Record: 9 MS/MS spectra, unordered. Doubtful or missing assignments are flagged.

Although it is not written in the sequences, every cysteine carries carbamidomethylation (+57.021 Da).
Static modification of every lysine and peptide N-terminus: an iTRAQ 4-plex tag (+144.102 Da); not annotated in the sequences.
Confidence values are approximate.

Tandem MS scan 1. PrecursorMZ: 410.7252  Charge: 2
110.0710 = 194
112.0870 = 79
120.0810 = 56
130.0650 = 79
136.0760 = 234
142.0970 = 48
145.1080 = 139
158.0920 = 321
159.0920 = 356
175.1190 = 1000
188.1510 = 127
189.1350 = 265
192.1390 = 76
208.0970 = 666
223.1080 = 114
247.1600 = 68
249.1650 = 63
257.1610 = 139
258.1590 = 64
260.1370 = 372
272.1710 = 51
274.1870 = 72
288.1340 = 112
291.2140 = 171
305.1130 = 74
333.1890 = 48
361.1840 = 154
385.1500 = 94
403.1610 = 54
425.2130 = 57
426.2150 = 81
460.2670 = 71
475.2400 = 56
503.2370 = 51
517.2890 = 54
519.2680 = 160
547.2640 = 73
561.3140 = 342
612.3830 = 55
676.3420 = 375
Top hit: unidentified

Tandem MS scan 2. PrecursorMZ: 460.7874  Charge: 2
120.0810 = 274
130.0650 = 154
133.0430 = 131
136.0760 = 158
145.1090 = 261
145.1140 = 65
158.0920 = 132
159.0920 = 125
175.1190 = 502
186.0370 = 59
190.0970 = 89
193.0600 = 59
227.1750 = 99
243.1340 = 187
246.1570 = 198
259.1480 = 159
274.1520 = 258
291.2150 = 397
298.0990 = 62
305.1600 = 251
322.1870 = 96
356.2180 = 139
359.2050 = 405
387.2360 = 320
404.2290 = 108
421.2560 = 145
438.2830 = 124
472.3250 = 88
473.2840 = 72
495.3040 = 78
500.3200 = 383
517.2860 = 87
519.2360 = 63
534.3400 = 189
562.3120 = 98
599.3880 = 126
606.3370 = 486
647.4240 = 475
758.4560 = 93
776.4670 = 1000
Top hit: unknown

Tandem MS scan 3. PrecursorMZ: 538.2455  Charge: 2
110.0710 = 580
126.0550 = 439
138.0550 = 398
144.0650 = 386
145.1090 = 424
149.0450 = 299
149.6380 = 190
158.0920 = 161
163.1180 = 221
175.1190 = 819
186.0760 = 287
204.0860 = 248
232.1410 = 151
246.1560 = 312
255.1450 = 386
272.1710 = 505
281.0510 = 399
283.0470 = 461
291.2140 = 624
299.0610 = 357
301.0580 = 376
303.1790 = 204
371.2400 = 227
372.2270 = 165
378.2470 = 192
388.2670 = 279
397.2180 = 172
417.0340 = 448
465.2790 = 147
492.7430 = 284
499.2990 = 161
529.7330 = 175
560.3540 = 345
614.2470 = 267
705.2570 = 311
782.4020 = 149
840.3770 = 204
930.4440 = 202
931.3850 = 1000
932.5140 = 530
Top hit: not identified

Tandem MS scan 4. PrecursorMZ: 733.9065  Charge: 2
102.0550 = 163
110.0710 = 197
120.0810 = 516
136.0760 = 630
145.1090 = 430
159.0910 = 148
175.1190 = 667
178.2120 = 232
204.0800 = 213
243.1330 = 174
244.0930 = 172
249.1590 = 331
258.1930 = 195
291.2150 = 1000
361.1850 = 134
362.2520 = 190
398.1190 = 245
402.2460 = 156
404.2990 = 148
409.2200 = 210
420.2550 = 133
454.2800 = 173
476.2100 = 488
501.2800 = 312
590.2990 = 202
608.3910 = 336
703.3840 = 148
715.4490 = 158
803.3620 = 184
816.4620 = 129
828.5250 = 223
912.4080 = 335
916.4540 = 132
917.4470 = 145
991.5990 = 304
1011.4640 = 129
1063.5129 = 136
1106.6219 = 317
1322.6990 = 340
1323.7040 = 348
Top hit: no confident match

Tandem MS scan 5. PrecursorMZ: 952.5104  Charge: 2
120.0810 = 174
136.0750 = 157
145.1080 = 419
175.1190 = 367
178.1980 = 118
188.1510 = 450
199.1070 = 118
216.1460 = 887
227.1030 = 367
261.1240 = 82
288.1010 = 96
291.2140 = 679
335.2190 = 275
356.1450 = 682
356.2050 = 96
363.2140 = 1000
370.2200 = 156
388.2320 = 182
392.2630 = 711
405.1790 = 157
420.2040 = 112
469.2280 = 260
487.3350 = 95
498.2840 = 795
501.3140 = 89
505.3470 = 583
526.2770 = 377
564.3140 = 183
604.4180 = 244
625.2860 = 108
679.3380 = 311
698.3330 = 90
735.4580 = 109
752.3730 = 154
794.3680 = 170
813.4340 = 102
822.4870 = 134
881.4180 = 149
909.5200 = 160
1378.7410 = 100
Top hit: not identified

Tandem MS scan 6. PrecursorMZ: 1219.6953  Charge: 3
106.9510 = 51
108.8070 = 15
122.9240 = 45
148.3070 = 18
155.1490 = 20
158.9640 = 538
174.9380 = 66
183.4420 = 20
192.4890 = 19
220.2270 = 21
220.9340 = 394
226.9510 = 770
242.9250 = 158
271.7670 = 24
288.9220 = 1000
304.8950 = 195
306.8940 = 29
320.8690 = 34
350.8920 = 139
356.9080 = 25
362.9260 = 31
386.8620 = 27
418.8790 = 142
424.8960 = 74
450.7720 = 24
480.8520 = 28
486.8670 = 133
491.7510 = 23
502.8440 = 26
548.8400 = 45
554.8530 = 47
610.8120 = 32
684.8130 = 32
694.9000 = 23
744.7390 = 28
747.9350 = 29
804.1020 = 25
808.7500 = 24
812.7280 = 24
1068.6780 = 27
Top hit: unidentified

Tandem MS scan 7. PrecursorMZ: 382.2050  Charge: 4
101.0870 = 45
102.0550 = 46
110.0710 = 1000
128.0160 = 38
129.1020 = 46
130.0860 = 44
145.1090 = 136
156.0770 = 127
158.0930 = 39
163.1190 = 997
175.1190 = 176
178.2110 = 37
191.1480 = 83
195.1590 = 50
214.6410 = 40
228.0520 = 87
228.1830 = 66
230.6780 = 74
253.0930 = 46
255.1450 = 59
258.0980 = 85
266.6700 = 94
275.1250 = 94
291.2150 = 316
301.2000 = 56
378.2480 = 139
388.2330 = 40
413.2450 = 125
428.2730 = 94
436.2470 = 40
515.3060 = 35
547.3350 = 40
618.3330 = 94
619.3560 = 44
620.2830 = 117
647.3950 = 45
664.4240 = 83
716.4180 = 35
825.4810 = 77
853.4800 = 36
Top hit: no confident match

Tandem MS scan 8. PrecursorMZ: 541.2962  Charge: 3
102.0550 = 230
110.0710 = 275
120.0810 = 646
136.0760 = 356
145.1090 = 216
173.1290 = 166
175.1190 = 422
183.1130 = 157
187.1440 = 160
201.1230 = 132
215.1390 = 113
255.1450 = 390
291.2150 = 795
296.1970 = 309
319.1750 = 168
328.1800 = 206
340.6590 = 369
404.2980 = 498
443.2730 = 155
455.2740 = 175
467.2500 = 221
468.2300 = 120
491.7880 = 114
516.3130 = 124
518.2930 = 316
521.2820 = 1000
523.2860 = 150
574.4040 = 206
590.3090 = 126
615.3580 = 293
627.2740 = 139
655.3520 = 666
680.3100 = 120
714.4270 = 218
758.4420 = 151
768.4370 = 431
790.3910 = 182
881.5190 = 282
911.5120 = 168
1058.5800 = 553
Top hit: DHAPDLALELIDR (low); alternatively VNMTAEEEGLLK (very low)
Another sequence also explains some of the peaks.
Ions assigned (first sequence): E immonium at 102.0550, H immonium at 110.0710, cleaved tag at 145.1090, y1 at 175.1190, b5++ at 340.6590, b3 at 468.2300, y4 at 516.3130, b5 at 680.3100, y6 at 758.4420

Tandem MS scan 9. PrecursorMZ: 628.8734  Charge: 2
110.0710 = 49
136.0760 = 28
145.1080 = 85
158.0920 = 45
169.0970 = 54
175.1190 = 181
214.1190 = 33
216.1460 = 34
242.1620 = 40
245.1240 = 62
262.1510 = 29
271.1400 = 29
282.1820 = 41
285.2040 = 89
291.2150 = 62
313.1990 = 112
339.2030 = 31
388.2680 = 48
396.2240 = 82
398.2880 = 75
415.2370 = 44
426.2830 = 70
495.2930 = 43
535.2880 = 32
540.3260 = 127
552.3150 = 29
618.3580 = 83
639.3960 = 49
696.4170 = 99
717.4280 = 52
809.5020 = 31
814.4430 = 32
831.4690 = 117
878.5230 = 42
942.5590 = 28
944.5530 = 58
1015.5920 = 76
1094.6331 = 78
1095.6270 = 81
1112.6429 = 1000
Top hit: no reliable match

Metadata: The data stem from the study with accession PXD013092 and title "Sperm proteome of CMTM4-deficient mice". The origin of the sample is Mus musculus. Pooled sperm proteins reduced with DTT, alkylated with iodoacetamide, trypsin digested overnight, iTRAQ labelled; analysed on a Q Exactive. The sample: material: sperm; itraq mix: Cmtm4 knockout and wild type. Cleavage enzyme: trypsin. Analysis was carried out on Q Exactive.